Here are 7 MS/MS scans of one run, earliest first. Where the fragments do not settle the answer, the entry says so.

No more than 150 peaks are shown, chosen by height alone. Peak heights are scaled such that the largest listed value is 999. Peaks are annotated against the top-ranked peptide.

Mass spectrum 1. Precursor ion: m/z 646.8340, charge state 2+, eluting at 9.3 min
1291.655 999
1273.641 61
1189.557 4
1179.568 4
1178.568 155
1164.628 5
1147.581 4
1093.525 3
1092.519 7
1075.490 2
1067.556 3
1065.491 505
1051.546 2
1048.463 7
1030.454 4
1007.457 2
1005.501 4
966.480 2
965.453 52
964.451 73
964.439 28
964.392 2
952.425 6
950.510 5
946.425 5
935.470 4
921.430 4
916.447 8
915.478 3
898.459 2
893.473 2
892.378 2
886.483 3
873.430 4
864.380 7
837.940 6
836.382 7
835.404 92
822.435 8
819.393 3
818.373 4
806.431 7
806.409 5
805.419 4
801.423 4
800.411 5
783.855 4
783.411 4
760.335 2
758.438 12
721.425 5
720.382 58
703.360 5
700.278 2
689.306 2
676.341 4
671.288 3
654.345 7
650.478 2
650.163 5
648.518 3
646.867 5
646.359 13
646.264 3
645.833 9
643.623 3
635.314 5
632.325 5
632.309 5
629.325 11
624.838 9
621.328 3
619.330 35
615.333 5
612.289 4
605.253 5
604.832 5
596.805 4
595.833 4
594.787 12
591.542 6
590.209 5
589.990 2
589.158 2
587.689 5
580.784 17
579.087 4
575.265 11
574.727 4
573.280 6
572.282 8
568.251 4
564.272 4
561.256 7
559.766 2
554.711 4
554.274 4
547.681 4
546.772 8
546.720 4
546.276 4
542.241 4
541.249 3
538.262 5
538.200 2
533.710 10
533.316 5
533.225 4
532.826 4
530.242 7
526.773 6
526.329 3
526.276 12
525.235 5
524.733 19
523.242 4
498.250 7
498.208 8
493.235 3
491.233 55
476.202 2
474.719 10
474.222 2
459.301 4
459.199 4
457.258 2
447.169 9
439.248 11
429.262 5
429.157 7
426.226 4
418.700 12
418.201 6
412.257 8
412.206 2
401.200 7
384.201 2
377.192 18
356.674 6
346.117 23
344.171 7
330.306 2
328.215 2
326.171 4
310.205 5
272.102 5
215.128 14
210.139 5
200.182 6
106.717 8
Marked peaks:
m/z 377.192: y3 +AMR
m/z 491.233: y4 +N
m/z 619.330: y5 +K
m/z 720.382: y6 +T
m/z 835.404: y7 +D
m/z 418.201: y7++
m/z 964.451: y8 +E
m/z 1065.491: y9 +T
m/z 1178.568: y10 +I
m/z 328.215: b3 +IIT
m/z 457.258: b4 +E
m/z 572.282: b5 +D
m/z 915.478: b8 +TKN
m/z 703.360: y6-NH3
m/z 818.373: y7-NH3
m/z 946.425: y8-H2O
m/z 474.222: y8-NH3++
m/z 1048.463: y9-NH3
m/z 524.733: y9-NH3++
m/z 580.784: y10-H2O++
m/z 310.205: b3-H2O
m/z 439.248: b4-H2O
m/z 554.274: b5-H2O
m/z 783.411: b7-H2O
m/z 898.459: b8-NH3
m/z 1291.655: precursor
m/z 447.169: int TEDT
m/z 418.700: y7++ M+1
m/z 474.719: y8-NH3++ M+1
m/z 525.235: y9-NH3++ M+1
m/z 965.453: y8 M+1
m/z 1179.568: y10 M+1
Leading candidate: IITEDTKNAMR selected as M+1
Match confidence: 0.99
Mods: none | Bonds covered: 8 of 10 | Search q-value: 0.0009 | Residues the ladder does not order: A9-R11

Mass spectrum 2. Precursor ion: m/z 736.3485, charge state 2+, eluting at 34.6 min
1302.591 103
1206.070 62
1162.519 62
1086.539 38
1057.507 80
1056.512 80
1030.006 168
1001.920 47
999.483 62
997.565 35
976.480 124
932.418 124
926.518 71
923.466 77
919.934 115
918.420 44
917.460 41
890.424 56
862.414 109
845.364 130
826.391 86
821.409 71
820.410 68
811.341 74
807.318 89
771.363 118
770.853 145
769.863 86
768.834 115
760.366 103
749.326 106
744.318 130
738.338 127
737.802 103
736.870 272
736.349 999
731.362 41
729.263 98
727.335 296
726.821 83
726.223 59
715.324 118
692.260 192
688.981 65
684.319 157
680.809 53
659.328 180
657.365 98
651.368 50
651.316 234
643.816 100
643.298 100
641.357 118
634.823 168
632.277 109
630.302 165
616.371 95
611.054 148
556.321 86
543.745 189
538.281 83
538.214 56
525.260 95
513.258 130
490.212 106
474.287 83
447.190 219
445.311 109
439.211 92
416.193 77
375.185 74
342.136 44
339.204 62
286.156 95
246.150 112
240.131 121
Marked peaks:
m/z 439.211: y3 +EKY
m/z 538.281: y4 +V
m/z 651.368: y5 +I
m/z 999.483: y8 +C(cam)ST
m/z 1056.512: y9 +G
m/z 416.193: b5
m/z 1162.519: b12
m/z 727.335: precursor-H2O++
m/z 736.349: precursor++
m/z 1057.507: y9 M+1
Leading candidate: IGGGMGC(cam)STIVEKY
Match confidence: 0.80

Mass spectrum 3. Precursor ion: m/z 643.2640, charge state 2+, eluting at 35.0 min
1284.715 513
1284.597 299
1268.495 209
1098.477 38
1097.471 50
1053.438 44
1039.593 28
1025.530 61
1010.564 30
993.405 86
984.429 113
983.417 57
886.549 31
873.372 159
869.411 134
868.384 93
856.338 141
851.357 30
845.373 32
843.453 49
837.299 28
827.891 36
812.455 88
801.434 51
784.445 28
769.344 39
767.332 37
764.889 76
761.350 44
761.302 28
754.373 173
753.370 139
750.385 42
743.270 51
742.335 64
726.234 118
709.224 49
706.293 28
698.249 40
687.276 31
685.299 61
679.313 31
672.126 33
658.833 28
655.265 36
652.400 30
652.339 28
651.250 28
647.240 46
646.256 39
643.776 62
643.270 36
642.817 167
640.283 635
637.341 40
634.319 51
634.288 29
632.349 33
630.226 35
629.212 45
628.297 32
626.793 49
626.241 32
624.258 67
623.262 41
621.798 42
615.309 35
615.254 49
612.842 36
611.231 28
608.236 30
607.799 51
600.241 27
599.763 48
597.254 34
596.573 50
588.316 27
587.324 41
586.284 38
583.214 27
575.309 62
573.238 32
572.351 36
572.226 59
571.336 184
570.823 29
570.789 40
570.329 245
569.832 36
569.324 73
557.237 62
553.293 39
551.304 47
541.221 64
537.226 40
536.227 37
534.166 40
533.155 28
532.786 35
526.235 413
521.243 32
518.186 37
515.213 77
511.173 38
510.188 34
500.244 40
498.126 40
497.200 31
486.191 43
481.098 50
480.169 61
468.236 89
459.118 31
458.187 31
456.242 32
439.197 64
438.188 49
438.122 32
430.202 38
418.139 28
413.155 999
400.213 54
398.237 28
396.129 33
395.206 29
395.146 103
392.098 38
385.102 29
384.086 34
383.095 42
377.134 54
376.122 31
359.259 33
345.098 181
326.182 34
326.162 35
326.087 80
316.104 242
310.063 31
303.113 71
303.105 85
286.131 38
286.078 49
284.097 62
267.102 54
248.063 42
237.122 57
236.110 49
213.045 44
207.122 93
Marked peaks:
m/z 316.104: y2 +HC(cam)
m/z 413.155: y3 +P
m/z 526.235: y4 +I
m/z 640.283: y5 +N
m/z 753.370: y6 +L
m/z 868.384: y7 +D
m/z 983.417: y8 +D
m/z 1097.471: y9 +N
m/z 303.113: b3 +GMN
m/z 418.139: b4 +D
m/z 533.155: b5 +D
m/z 646.256: b6 +L
m/z 873.372: b8 +NI
m/z 395.146: y3-H2O
m/z 623.262: y5-NH3
m/z 851.357: y7-NH3
m/z 629.212: b6-NH3
m/z 743.270: b7-NH3
m/z 856.338: b8-NH3
m/z 845.373: a8
m/z 456.242: int DLNI
m/z 458.187: int NDDL
m/z 1098.477: y9 M+1
Leading candidate: GMNDDLNIPHC(cam)
Match confidence: 0.99
Mods: carbamidomethylation on C11 | Bonds covered: 8 of 10 | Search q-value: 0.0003 | Cleavage: one end was not made by the enzyme | Residues the ladder does not order: G1-M2, H10-C11

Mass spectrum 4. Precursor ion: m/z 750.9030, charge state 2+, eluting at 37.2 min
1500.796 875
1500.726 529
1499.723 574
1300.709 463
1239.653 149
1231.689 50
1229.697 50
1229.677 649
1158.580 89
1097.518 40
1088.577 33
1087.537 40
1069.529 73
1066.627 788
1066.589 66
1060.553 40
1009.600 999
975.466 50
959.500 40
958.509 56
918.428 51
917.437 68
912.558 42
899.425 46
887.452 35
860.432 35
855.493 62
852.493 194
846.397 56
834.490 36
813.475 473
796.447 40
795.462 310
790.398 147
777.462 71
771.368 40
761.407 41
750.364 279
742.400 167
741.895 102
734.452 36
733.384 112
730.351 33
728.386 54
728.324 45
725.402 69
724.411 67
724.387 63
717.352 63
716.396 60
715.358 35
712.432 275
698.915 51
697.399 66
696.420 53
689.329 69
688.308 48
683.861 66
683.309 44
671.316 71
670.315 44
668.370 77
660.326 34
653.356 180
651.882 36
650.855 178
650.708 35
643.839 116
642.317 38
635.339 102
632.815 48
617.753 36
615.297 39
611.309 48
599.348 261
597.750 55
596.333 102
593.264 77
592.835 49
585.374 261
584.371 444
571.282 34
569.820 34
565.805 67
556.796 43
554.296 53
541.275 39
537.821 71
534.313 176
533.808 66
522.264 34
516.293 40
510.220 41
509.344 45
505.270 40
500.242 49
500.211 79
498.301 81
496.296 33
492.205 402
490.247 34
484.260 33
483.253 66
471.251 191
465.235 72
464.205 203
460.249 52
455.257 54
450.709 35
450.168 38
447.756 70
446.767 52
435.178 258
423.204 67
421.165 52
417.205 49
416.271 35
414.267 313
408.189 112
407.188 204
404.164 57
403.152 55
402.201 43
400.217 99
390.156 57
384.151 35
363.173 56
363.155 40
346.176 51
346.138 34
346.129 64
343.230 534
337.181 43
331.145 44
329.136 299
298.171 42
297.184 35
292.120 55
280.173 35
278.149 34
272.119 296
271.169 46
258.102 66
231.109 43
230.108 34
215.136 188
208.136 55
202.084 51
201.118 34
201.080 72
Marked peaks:
m/z 215.136: y2 +PV
m/z 343.230: y3 +K
m/z 414.267: y4 +A
m/z 584.371: y6 +GI
m/z 712.432: y7 +Q
m/z 813.475: y8 +T
m/z 912.558: y9 +V
m/z 1009.600: y10 +P
m/z 1066.627: y11 +G
m/z 533.808: y11++
m/z 1229.697: y12 +Y
m/z 1300.709: y13 +A
m/z 650.855: y13++
m/z 272.119: b3 +AEA
m/z 435.178: b4 +Y
m/z 492.205: b5 +G
m/z 917.437: b9
m/z 1087.537: b11 +GI
m/z 1158.580: b12 +A
m/z 643.839: b13++ +K
m/z 795.462: y8-H2O
m/z 796.447: y8-NH3
m/z 496.296: y10-H2O++
m/z 670.315: b7-H2O
m/z 771.368: b8-H2O
m/z 899.425: b9-H2O
m/z 1069.529: b11-H2O
m/z 635.339: b13-NH3++
m/z 683.861: b14-NH3++
m/z 407.188: a4
m/z 741.895: precursor-H2O++
m/z 742.400: precursor-NH3++
m/z 1500.796: precursor
m/z 298.171: int PVT
m/z 400.217: int TQGI
m/z 421.165: int EAYG
m/z 483.253: int PVTQG
m/z 596.333: int PVTQGI
m/z 408.189: a4 M+1
m/z 484.260: int PVTQG M+1
m/z 585.374: y6 M+1
Leading candidate: AEAYGPVTQGIAKPV
Match confidence: 0.99
Mods: none | Bonds covered: 11 of 14 | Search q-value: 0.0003 | Cleavage: one end was not made by the enzyme | Residues the ladder does not order: A1-E2, G10-I11, P14-V15

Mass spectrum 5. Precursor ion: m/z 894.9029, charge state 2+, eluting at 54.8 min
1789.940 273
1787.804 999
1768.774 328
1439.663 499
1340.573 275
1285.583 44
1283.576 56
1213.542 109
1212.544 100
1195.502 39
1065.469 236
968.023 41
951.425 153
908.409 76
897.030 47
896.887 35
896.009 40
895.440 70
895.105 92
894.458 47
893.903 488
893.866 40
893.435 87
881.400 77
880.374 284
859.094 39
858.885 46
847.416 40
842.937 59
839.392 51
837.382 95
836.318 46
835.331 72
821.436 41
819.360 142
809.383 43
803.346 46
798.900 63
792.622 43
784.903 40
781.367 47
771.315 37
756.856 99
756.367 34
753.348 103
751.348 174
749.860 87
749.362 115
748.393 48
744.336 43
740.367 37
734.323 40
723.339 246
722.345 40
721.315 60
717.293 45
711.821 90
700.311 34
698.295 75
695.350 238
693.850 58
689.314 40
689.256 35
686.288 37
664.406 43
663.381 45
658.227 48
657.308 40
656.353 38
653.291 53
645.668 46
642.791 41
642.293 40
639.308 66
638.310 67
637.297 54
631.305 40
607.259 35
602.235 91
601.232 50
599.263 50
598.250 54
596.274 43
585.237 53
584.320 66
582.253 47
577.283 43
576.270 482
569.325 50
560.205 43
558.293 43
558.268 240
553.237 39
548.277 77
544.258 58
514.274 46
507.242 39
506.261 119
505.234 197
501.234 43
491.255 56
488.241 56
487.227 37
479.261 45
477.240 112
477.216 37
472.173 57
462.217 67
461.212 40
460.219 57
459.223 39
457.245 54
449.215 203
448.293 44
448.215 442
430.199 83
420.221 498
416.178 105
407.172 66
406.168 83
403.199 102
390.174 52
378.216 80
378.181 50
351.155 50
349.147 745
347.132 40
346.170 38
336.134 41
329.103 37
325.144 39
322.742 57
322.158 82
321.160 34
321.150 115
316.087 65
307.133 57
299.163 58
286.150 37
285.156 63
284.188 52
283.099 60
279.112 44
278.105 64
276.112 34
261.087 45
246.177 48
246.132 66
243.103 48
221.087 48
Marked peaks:
m/z 246.177: y2 +VK
m/z 506.261: y4 +EM
m/z 637.297: y5 +M
m/z 751.348: y6 +N
m/z 880.374: y7 +E
m/z 951.425: y8 +A
m/z 1065.469: y9 +N
m/z 1212.544: y10 +F
m/z 1283.576: y11 +A
m/z 642.293: y11++
m/z 1340.573: y12 +G
m/z 1439.663: y13 +V
m/z 349.147: b4
m/z 448.215: b5 +V
m/z 505.234: b6 +G
m/z 576.270: b7 +A
m/z 723.339: b8 +F
m/z 837.382: b9 +N
m/z 908.409: b10 +A
m/z 488.241: y4-H2O
m/z 734.323: y6-NH3
m/z 1195.502: y10-NH3
m/z 598.250: y10-NH3++
m/z 711.821: y13-NH3++
m/z 430.199: b5-H2O
m/z 487.227: b6-H2O
m/z 558.268: b7-H2O
m/z 819.360: b9-H2O
m/z 420.221: a5
m/z 477.240: a6
m/z 548.277: a7
m/z 809.383: a9
m/z 1787.804: precursor
m/z 261.087: int ME
m/z 390.174: int GAFN
m/z 449.215: b5 M+1
m/z 642.791: y11++ M+1
m/z 1213.542: y10 M+1
Leading candidate: GGYAVGAFNAENMEMVK selected as M+1
Match confidence: 0.99
Mods: none | Bonds covered: 11 of 16 | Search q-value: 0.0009 | Residues the ladder does not order: G1-A4, E14-M15, V16-K17

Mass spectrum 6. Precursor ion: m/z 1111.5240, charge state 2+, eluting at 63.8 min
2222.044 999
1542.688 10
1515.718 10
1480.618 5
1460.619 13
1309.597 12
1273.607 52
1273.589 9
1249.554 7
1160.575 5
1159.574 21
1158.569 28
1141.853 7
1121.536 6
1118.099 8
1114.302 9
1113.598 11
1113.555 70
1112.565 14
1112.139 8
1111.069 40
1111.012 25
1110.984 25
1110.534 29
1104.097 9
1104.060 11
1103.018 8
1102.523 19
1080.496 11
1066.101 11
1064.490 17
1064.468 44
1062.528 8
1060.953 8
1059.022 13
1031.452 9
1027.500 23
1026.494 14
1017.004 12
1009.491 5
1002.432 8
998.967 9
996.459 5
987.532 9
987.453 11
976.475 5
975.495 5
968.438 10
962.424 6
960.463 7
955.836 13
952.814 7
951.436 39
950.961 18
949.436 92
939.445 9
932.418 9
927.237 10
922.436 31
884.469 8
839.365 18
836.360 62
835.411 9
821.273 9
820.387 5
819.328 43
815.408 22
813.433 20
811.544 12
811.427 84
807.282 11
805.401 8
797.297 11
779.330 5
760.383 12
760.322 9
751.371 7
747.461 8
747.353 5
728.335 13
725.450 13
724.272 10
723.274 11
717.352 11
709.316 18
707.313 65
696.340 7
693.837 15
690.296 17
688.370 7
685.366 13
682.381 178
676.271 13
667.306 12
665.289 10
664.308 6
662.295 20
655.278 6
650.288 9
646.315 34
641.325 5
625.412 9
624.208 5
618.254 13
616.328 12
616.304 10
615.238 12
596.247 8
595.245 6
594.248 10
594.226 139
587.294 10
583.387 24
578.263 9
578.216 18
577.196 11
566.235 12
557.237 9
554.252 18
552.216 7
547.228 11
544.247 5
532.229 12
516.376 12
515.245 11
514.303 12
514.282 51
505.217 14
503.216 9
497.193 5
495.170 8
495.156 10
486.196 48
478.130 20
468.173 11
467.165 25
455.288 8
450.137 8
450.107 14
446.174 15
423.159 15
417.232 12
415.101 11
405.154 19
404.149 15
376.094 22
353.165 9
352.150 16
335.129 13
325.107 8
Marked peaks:
m/z 514.303: y4
m/z 682.381: y6 +PA
m/z 811.427: y7 +E
m/z 1158.569: y10 +PSY
m/z 1273.607: y11 +D
m/z 693.837: y12++ +I
m/z 1515.718: y13 +E
m/z 335.129: b3 +GNY
m/z 495.156: b4 +C(cam)
m/z 594.226: b5 +V
m/z 707.313: b6 +I
m/z 836.360: b7 +E
m/z 949.436: b8 +I
m/z 1064.468: b9 +D
m/z 1017.004: y17-H2O++
m/z 478.130: b4-NH3
m/z 577.196: b5-NH3
m/z 690.296: b6-NH3
m/z 819.328: b7-NH3
m/z 932.418: b8-NH3
m/z 467.165: a4
m/z 566.235: a5
m/z 1102.523: precursor-H2O++
m/z 468.173: a4 M+1
m/z 1103.018: precursor-H2O++ M+1
m/z 1159.574: y10 M+1
m/z 1160.575: y10 M+2
Leading candidate: GNYC(cam)VIEIDPSYEPAPIER
Match confidence: 0.98
Mods: carbamidomethylation on C4 | Bonds covered: 10 of 18 | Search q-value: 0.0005 | Cleavage: one end was not made by the enzyme | Residues the ladder does not order: G1-Y3, P10-Y12, P14-A15, P16-R19

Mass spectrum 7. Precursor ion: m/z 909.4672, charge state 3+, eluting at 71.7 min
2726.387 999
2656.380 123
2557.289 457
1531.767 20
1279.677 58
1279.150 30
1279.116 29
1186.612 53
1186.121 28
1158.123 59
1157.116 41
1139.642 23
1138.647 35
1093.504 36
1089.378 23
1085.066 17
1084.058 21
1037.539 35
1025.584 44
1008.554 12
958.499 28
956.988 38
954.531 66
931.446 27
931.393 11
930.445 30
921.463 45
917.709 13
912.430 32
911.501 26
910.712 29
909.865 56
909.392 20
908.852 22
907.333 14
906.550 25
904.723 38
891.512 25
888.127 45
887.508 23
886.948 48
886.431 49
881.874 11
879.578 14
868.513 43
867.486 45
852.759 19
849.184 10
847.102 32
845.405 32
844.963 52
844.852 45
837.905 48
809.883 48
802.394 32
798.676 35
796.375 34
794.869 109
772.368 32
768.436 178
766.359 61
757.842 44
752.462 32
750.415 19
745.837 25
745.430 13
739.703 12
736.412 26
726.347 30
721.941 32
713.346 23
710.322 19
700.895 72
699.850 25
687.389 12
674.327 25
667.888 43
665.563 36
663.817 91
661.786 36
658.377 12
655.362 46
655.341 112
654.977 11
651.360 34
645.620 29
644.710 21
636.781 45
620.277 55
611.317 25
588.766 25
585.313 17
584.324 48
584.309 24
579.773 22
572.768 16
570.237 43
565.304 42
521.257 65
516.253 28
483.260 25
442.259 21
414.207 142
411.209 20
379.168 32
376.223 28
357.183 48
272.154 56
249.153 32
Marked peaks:
m/z 483.260: y4
m/z 584.309: y5 +T
m/z 655.362: y6 +A
m/z 768.436: y7 +L
m/z 867.486: y8 +V
m/z 954.531: y9 +S
m/z 1025.584: y10 +A
m/z 1138.647: y11 +L
m/z 651.360: y12++ +Y
m/z 700.895: y13++ +V
m/z 736.412: y14++ +A
m/z 891.512: y17++ +RPG
m/z 1157.116: y22++
m/z 357.183: b3 +AVW
m/z 414.207: b4 +G
m/z 663.817: b13++
m/z 713.346: b14++ +V
m/z 794.869: b15++ +Y
m/z 886.948: b17++ +LA
m/z 930.445: b18++ +S
m/z 750.415: y7-H2O
m/z 1008.554: y10-NH3
m/z 921.463: b18-H2O++
m/z 2726.387: precursor
m/z 376.223: int VYL
m/z 585.313: y5 M+1
m/z 1139.642: y11 M+1
Leading candidate: AVWGFN(-nh3)GTERPGAVYLASVLATHAQK
Match confidence: 0.65

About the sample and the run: The protein sample was treated with trypsin for digestion.